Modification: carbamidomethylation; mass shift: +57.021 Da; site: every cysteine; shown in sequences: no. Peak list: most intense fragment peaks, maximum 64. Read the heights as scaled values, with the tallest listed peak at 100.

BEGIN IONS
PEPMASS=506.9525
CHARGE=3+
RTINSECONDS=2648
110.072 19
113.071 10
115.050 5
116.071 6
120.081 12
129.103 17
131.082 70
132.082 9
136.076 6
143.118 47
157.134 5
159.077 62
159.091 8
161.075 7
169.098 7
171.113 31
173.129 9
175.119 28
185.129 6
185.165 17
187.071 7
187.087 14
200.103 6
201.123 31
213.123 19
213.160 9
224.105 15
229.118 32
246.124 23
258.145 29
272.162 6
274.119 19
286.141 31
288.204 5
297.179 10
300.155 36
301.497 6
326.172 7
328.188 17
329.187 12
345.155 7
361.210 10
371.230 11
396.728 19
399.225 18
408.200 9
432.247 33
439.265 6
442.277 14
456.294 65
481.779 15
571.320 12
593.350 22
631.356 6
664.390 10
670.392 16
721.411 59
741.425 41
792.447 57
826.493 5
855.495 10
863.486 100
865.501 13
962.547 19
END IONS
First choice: SAVADLVAAGAHPALR
Match probability: 99%
Other possibilities: none
Molecular formula: C66H111N21O20
Calculated monoisotopic mass: 1517.8314 Da
Cleavages seen: 11 of 15
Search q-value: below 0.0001
Protein's organism: Streptomyces peucetius
Residues the ladder does not order: S1-A2, A4-L6, P13-A14
Identified fragments: 175.119 y1, 288.204 y2, 456.294 y4, 593.350 y5, 297.179 y5++, 664.390 y6, 721.411 y7, 361.210 y7++, 792.447 y8, 396.728 y8++, 863.486 y9, 432.247 y9++, 962.547 y10, 481.779 y10++, 631.356 y13++, 159.077 b2, 258.145 b3, 439.265 y4-NH3, 131.082 a2, 143.118 AV-CO internal, 157.134 AL-CO internal, 169.098 PA internal, 171.113 AV internal, 185.129 AL internal, 185.165 LV-CO internal, 187.071 AD internal, 200.103 AAG internal, 201.123 DL-CO internal, 213.160 LV internal, 229.118 DL internal, 286.141 VAD internal, 300.155 ADL internal, 328.188 DLV internal, 399.225 VADL internal, 110.072 immonium H
Likely co-fragmented peptide: SWAVELGPR, charge 2, m/z 507.77; its peaks: 274.119 b2, 345.155 b3, 442.277 y4, 571.320 y5, 670.392 y6, 741.425 y7

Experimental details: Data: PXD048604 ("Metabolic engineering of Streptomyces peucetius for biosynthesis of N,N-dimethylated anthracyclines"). Sample source (organism): Streptomyces peucetius subsp. caesius. Peptides were generated by digestion with trypsin. For these measurements the instrument was Q Exactive HF and fragmentation was done by HCD.